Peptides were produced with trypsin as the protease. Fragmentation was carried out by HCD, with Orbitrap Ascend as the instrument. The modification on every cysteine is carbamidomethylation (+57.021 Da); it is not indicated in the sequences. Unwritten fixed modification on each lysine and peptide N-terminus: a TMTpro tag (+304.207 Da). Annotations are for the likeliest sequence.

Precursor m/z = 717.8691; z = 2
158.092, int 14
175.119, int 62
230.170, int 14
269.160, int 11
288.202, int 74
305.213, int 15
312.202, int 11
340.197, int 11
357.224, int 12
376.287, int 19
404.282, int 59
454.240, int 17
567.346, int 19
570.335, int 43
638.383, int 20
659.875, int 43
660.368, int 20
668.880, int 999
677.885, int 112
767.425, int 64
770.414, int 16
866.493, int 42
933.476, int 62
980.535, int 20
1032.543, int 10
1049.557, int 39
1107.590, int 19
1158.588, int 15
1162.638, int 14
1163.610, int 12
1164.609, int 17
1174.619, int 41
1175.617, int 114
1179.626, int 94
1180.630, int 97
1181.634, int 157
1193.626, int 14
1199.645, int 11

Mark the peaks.
y1 +R = 175.119 | y2 +L = 288.202 | b1 +V = 404.282 | b2 +Y = 567.346 | b3 +A = 638.383 | b4 +E = 767.425 | b5 +V = 866.493 | b6 +N = 980.535 | y1-NH3 = 158.092 | y3-H3PO4 = 357.224 | y5-H3PO4 = 570.335 | y7-H3PO4 = 770.414 | y8-H3PO4 = 933.476 | b7-H3PO4 = 1049.557 | b8-H3PO4 = 1162.638 | a1 = 376.287 | prec-H3PO4 2+ = 668.880 | whole tag = 305.213

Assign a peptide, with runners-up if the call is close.
VYAEVNS(+79.97)LR
Probability: 99%

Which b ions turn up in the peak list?
b1, b2, b3, b4, b5 and b6.

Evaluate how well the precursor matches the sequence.
A theoretical m/z of 717.8693 puts the error at -0.3 ppm.

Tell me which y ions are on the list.
y1 and y2.

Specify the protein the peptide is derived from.
Casein kinase II subunit alpha' (CSNK2A2, P19784), residues 12 to 20.